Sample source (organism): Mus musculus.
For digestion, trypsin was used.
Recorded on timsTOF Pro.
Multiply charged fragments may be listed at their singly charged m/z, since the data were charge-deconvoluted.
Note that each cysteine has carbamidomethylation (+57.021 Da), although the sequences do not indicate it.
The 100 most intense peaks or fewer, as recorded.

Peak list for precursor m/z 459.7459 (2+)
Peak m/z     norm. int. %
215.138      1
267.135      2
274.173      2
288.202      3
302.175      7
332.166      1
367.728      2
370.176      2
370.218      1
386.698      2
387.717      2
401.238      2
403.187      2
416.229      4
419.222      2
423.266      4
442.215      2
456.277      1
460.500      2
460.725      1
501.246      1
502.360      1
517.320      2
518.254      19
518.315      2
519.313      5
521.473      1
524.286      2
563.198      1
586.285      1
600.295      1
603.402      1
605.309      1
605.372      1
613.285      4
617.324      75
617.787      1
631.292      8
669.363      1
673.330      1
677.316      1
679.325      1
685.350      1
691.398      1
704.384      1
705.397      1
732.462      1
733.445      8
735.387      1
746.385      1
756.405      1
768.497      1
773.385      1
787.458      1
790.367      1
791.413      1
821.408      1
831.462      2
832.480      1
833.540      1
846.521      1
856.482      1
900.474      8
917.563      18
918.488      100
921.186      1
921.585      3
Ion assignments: 288.202 = y2 +LR; 518.254 = y4 +DD; 617.324 = y5 +V; 831.462 = y6 +K(hib); 416.229 = y6^2; 302.175 = b2 +SK(hib); 401.238 = b3 +V; 631.292 = b5 +DD; 600.295 = y5-NH3; 613.285 = b5-H2O; 274.173 = a2; 918.488 = precursor
First choice: SK(hib)VDDLR [fairly high]
Formula: C38H67N11O15; Calculated mass: 917.4818 Da; Precursor error: -5.0 ppm; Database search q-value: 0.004; Protein match: 26S proteasome regulatory subunit 4 (Psmc1, P62192); Location: 97-103; Species: Mus musculus; Neutral mass: 917.477 Da